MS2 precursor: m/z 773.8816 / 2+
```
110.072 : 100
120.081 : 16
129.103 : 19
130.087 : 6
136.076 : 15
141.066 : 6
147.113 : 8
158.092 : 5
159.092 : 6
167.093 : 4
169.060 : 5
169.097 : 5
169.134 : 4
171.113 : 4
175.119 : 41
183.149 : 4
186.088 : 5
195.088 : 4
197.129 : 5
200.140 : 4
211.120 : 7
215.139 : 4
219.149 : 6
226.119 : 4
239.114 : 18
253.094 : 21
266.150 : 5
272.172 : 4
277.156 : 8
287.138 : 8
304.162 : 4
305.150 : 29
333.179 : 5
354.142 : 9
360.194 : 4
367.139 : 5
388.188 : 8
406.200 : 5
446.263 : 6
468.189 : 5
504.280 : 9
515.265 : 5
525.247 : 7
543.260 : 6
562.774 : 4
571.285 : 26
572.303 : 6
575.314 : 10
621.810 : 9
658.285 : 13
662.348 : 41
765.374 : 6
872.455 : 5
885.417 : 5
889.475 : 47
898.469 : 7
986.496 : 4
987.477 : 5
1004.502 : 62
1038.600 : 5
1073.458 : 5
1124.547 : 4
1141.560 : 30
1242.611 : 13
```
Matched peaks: 175.119 (y1 +R), 304.162 (y2 +E), 504.280 (y4 +SL), 575.314 (y5 +A), 662.348 (y6 +S), 889.475 (y8 +NI), 1004.502 (y9 +D), 1141.560 (y10 +H), 571.285 (y10++), 1242.611 (y11 +T), 621.810 (y11++), 305.150 (b2 +[+27.9949]-YL), 406.200 (b3 +T), 543.260 (b4 +H), 658.285 (b5 +D), 885.417 (b7 +NI), 158.092 (y1-NH3), 872.455 (y8-NH3), 986.496 (y9-H2O), 987.477 (y9-NH3), 562.774 (y10-NH3++), 287.138 (b2-H2O), 388.188 (b3-H2O), 525.247 (b4-H2O), 277.156 (a2), 515.265 (a4), 765.374 (p-NH3++), 197.129 (int(LT-H2O)), 211.120 (int(TH-CO)), 215.139 (int(LT)), 239.114 (int(TH)), 253.094 (int(HD)), 354.142 (int(THD)), 367.139 (int(HDN)), 110.072 (Imm-H), 136.076 (Imm-Y)
Proposed peptide: [+27.9949]-YLTHDNISASLER
Match probability: 85%
Modified residues: formylation on the N-terminus | Elemental formula: C66H103N19O24 | Theoretical neutral mass: 1545.7423 Da | Error: +4.1 ppm | Source protein: Transporter (NITMOv2_1616, A0A0K2GAS0) | Position in protein: 264-276 | Protein's organism: Nitrospira moscoviensis | Measured neutral mass: 1545.749 Da

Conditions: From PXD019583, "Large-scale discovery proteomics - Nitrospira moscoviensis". Taxon: Nitrospira moscoviensis. Recorded for this sample: strain: M-1; genome: NZ_CP011801.1; material: cells; medium: NOB mineral salts medium with nitrite; setting: membrane bioreactor, steady state; extract: membrane protein fraction (DDM solubilised). The protein sample was treated with trypsin for digestion. The experiment used Q Exactive as its mass spectrometer.